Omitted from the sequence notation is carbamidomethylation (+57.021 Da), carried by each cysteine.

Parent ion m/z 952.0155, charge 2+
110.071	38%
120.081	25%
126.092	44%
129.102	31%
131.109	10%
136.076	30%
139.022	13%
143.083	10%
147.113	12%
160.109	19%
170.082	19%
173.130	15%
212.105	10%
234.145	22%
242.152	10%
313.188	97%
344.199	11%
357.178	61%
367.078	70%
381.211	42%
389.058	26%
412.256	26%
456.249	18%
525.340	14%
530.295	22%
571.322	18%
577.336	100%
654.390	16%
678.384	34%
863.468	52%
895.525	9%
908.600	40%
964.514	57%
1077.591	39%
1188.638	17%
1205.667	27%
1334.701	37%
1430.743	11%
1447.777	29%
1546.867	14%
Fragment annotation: y(1) at 147.11; y(2) at 234.15; y(3) at 381.21; y(5) at 577.34; y(6) at 678.38; y(8) at 863.47; y(9) at 964.51; y(10) at 1077.59; y(11) at 1205.67; y(12) at 1334.70; y(13) at 1447.78; y(14) at 1546.87; b(2) at 143.08; b(3) at 357.18; b(4) at 456.25; y(1)-H2O at 129.10; y(10)-H2O 2+ at 530.30; y(11)-NH3 at 1188.64; y(13)-NH3 at 1430.74; internal-QL at 242.15; internal-PVF at 344.20; F immonium at 120.08
Interpretation: AAK(+86.00)VLEQLTGQTPVFSK
Reliability: 0.99
Mods: malonylation on K3
Molecular formula: C85H139N21O28
Error: +3.5 ppm
Share of listed intensity explained: 57%
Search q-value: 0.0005
Source protein: Large ribosomal subunit protein uL5 (Rpl11, Q9CXW4)
Residues: 36-52
Organism: Mus musculus
Neutral mass: 1902.016 Da

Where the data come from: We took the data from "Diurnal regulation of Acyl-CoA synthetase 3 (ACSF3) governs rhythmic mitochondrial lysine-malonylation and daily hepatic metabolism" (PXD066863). The material is from Mus musculus. The sample: material: liver; genotype: Acsf3 knockdown (sh-Acsf3); time: 21 hour; extract: anti-malonyl-lysine antibody enrichment; spike-in: heavy SILAC liver reference mix. Protease: trypsin. Peptides were fragmented with HCD and the spectra were recorded on Orbitrap Exploris 480.